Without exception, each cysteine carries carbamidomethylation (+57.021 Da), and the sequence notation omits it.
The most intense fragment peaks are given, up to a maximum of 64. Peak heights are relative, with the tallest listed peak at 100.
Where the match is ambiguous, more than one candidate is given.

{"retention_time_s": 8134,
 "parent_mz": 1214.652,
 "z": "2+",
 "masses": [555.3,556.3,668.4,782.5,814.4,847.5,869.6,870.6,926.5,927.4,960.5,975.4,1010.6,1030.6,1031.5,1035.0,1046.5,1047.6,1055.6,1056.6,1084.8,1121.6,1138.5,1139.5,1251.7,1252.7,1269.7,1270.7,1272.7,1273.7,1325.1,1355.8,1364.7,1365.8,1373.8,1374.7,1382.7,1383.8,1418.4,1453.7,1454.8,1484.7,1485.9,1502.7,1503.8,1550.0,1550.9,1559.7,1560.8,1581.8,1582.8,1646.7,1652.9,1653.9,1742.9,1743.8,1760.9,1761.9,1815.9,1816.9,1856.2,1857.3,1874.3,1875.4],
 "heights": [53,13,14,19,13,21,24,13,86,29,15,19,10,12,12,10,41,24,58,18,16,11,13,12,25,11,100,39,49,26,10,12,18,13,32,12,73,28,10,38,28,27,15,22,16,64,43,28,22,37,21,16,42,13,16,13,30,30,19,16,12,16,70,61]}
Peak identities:
- 555.3: y5
- 668.4: y6 +L
- 782.5: y7 +N
- 869.6: y8 +S
- 926.5: y9 +G
- 1055.6: y10 +E
- 1269.7: y12 +LT
- 1382.7: y13 +L
- 1453.7: y14 +A
- 1581.8: y15 +Q
- 1652.9: y16 +A
- 1815.9: y17 +Y
- 1121.6: y21 2+
- 847.5: b7
- 975.4: b8 +Q
- 1046.5: b9 +A
- 1272.7: b11 +LL
- 1373.8: b12 +T
- 1502.7: b13 +E
- 1559.7: b14 +G
- 1646.7: b15 +S
- 1760.9: b16 +N
- 1138.5: y11-H2O
- 1251.7: y12-H2O
- 1355.8: b12-H2O
- 1484.7: b13-H2O
- 1742.9: b16-H2O
- 556.3: y5 M+1
- 870.6: y8 M+1
- 927.4: y9 M+1
- 1047.6: b9 M+1
- 1056.6: y10 M+1
- 1252.7: y12-H2O M+1
- 1270.7: y12 M+1
- 1273.7: b11 M+1
- 1374.7: b12 M+1
- 1383.8: y13 M+1
- 1454.8: y14 M+1
- 1485.9: b13-H2O M+1
- 1503.8: b13 M+1
- 1560.8: b14 M+1
- 1582.8: y15 M+1
- 1653.9: y16 M+1
- 1743.8: b16-H2O M+1
- 1761.9: b16 M+1
- 1816.9: y17 M+1
Putative IDs:
1. WAEILYAQALLTEGSNLPDPVK, 90%
PTMs: none | Monoisotopic mass: 2427.2686 Da | Intensity explained: 76% | Cleavages seen: 14 of 21 | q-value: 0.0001 | Source protein: Chaperone protein HtpG (htpG, P61184) | Species: Bdellovibrio bacteriovorus | Measured neutral mass: 2427.289 Da | Order not shown by the fragments: A2-L5, P18-K22

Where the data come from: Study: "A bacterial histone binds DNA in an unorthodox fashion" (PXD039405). Conditions of this sample: organism: Bdellovibrio bacteriovorus; material: cells; extract: sucrose gradient top fraction (soluble cytosolic proteins); method: LTQ Orbitrap Velos, CID, 120 min stepped gradient. Proteolytic enzyme: trypsin. Ion dissociation was performed by CID. The fragment scans are low resolution (about ±0.5 m/z).